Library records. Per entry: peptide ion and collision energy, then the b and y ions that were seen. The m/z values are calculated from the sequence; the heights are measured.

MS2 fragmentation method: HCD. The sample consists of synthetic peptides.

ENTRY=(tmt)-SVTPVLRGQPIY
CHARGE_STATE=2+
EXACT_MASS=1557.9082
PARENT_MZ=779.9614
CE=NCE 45
 Peak m/z rel. int.       ion
  182.081         5        y1
  295.165        13        y2
  317.202       100        b1
  392.218        12        y3
  416.271        57        b2
  473.279        14      y8++
  491.816         5      b7++
  517.318        76        b3
  520.327         2      b8++
  584.356         2      b9++
  614.371         3        b4
  632.882         1     b10++
  713.440        36        b5
  733.399         3        y6
  826.524         7        b6
  846.483         2        y7
 1039.646         2        b8
 1042.604         8        y9
 1143.652         1       y10
 1242.720         2       y11
END

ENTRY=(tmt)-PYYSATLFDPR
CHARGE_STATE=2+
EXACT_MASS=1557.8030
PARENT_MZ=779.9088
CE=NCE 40
 Peak m/z rel. int.       ion
  175.119        28        y1
  272.172       100        y2
  490.286         8        b2
  653.350         4        b3
  740.382         5        b4
  811.419         3        b5
  912.466         3        b6
 1287.646         1        b9
END

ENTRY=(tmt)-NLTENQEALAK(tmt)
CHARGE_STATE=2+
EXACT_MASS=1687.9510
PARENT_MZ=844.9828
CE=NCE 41
 Peak m/z rel. int.       ion
  344.213       100        b1
  376.276        45        y1
  447.313        39        y2
  457.297        41        b2
  558.345        26        b3
  560.397        17        y3
  631.434        18        y4
  687.387        21        b4
  760.477         7        y5
  801.430        15        b5
  888.535         3        y6
  929.489        10        b6
 1002.578         3        y7
 1058.532        13        b7
 1129.569         8        b8
 1131.621         2        y8
 1232.668         2        y9
 1242.653         3        b9
 1313.690         1       b10
END

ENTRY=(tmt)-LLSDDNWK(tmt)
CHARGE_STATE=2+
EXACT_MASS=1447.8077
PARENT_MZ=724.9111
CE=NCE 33
 Peak m/z rel. int.       ion
  343.254       100        b1
  376.276        55        y1
  456.338        51        b2
  543.370        14        b3
  562.355        23        y2
  658.397        52        b4
  676.398        76        y3
  773.424        66        b5
  791.425        36        y4
  887.467        16        b6
  906.452        10        y5
  993.484        34        y6
 1073.547         9        b7
 1106.568        37        y7
END

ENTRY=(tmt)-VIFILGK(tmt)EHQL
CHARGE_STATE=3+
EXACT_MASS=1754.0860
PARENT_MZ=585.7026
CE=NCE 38
 Peak m/z rel. int.       ion
  132.102         4        y1
  260.160        10        y2
  329.239        22        b1
  397.219        11        y3
  442.323        33        b2
  470.774         6      y6++
  526.262         2        y4
  527.316         6      y7++
  583.858         1      y8++
  589.391        69        b3
  615.423        39      b7++
  679.944       100      b8++
  702.475        41        b4
  713.935         1     y10++
  748.474        27      b9++
  815.559         7        b5
  872.581         2        b6
  883.520         1        y5
  940.541        10        y6
 1053.625         5        y7
 1313.778         1        y9
END

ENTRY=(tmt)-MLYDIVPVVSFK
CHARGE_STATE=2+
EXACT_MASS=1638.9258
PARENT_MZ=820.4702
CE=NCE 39
 Peak m/z rel. int.       ion
  147.113        17        y1
  294.181        18        y2
  361.211        15        b1
  381.213        23        y3
  474.295        15        b2
  480.282        11        y4
  637.358         8        b3
  676.403        13        y6
  752.385       100        b4
  775.471         1        y7
  865.469        70        b5
  964.538        64        b6
 1061.590         3        b7
 1160.659         5        b8
 1259.727         1        b9
END

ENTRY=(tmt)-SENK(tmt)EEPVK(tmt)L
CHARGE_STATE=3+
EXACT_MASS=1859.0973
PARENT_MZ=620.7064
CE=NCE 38
 Peak m/z rel. int.       ion
  317.202        12        b1
  343.244         3      y4++
  446.245        20        b2
  459.276        14      b4++
  489.360        30        y2
  523.798        45      b5++
  560.288         7        b3
  588.319       100      b6++
  588.428         6        y3
  636.845        16      b7++
  650.916         7      y7++
  685.481        70        y4
  686.380        13      b8++
  707.937        14      y8++
  772.458        10      y9++
  814.524        12        y5
  917.546         1        b4
  943.566         5        y6
 1046.588         3        b5
 1175.631         7        b6
 1371.752         2        b8
END

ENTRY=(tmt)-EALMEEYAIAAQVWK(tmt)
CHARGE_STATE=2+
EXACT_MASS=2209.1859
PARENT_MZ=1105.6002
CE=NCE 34
 Peak m/z rel. int.       ion
  359.213        51        b1
  376.276        71        y1
  430.250        67        b2
  543.334        68        b3
  562.355       100        y2
  661.423        44        y3
  674.374        34        b4
  789.482        25        y4
  803.417        50        b5
  860.519        32        y5
  931.556        58        y6
  932.460        55        b6
 1044.640        24        y7
 1095.523        47        b7
 1115.677        25        y8
 1166.560        73        b8
 1278.741        15        y9
 1279.644        46        b9
 1350.681        21       b10
 1407.783        12       y10
 1421.718        13       b11
 1536.826         5       y11
 1648.845         4       b13
END

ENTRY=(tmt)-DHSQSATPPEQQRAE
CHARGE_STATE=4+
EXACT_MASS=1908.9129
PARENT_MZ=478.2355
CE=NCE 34
 Peak m/z rel. int.       ion
  148.060         9        y1
  345.197         9        b1
  349.177         5      b4++
  375.199        10        y3
  392.693        14      b5++
  428.212        15      b6++
  429.209        34      y7++
  477.736        91      y8++
  478.735       100      b7++
  503.257        30        y4
  527.262         9      b8++
  569.288         3        b3
  631.316        39        y5
  760.358        22        y6
  857.411        39        y7
  956.464         5        b7
END

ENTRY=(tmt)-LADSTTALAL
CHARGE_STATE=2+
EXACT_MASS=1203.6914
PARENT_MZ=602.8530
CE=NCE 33
 Peak m/z rel. int.       ion
  132.102         9        y1
  203.139        23        y2
  316.223         2        y3
  343.254         6        b1
  414.291         2        b2
  529.318         9        b3
  616.350         7        b4
  717.398        10        b5
  818.446        23        b6
  889.483       100        b7
 1002.567        18        b8
 1073.604         3        b9
END

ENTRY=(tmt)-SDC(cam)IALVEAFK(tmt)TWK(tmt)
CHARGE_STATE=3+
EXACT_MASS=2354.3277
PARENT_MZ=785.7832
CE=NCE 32
 Peak m/z rel. int.       ion
  317.202        16        b1
  376.276        51        y1
  432.229        73        b2
  510.834        23      y4++
  562.355        38        y2
  584.368        34      y5++
  592.260        21        b3
  619.887       100      y6++
  663.403        57        y3
  684.408        36      y7++
  705.344        28        b4
  733.942        30      y8++
  776.381        49        b5
  790.484        25      y9++
  826.003        42     y10++
  846.973        74     b11++
  882.545        16     y11++
  889.465        47        b6
  897.497        40     b12++
  962.560        67     y12++
  988.534        27        b7
  990.537        21     b13++
 1020.074        17     y13++
 1117.576        30        b8
 1167.729        13        y5
 1188.613        11        b9
 1238.766        11        y6
 1335.682         5       b10
 1367.809        15        y7
 1466.877         8        y8
 1579.961         3        y9
END

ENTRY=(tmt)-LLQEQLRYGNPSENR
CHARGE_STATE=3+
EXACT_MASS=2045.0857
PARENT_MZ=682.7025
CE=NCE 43
 Peak m/z rel. int.       ion
  175.119        96        y1
  289.162       100        y2
  301.648         5      y5++
  343.254        91        b1
  418.204        10        y3
  456.338        74        b2
  505.237        11        y4
  555.845        12      b7++
  584.397        53        b3
  602.289        50        y5
  603.305        15     y10++
  637.377         3      b8++
  665.888         9      b9++
  667.334        12     y11++
  713.440        35        b4
  716.332         9        y6
  722.909        42     b10++
  731.855         3     y12++
  771.435         4     b11++
  773.354        28        y7
  814.952         3     b12++
  841.498        23        b5
  852.427         7     y14++
  879.473         4     b13++
  936.417        25        y8
  954.582         7        b6
END